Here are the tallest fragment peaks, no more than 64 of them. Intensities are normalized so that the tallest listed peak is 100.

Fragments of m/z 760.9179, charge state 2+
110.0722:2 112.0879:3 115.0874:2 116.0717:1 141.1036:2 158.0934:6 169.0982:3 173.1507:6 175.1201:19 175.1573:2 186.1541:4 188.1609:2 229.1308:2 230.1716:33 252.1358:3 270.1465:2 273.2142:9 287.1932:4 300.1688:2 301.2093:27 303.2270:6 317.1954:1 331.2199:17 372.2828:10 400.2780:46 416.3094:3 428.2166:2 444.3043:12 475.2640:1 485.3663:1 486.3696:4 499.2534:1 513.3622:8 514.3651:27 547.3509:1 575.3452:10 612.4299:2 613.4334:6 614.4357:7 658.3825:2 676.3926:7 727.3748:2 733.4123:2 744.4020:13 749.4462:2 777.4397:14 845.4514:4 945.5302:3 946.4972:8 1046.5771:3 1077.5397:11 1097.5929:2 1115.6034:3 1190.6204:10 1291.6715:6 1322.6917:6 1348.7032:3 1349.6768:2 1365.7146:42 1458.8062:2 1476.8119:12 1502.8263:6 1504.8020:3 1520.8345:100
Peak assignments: y1 175.1201, y3 317.1954, y5 475.2640, y8 744.4020, y9 845.4514, y10 946.4972, y11 1077.5397, y12 1190.6204, b1 331.2199, b2 444.3043, b3 575.3452, b4 676.3926, b5 777.4397, b7 945.5302, b8 1046.5771, y1-NH3 158.0934, y2-NH3 229.1308, y3-NH3 300.1688, y8-NH3 727.3748, b4-H2O 658.3825, b9-H2O 1115.6034, a1 303.2270, a2 416.3094, a3 547.3509, a5 749.4462, parent 1520.8345, TPA-H2O internal 252.1358, TPA internal 270.1465, PATSA internal 428.2166, PATSAA internal 499.2534, R-NH3 immonium 112.0879, tag ion 230.1716
Matches: {"[TMT6plex]-TLMTTPATSAAAR": "secure"}
Theoretical neutral mass: 1519.8231 Da | Intensity explained: 54% | Backbone bonds with an ion: 9 of 12 | Protein: 3-hydroxyacyl-CoA dehydrogenase (paaH2, Q0KCM8) | Protein positions: 382-394 | Precursor neutral mass: 1519.821 Da

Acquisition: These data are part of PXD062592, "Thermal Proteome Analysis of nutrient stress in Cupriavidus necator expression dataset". Derived from Cupriavidus necator H16. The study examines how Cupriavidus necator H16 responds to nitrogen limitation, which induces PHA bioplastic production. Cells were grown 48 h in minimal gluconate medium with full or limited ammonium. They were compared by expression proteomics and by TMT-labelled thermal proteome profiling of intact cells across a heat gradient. Digested with trypsin. The instrument used was Q Exactive. Where isotope peaks gave a fragment's charge, it was converted to its singly charged m/z.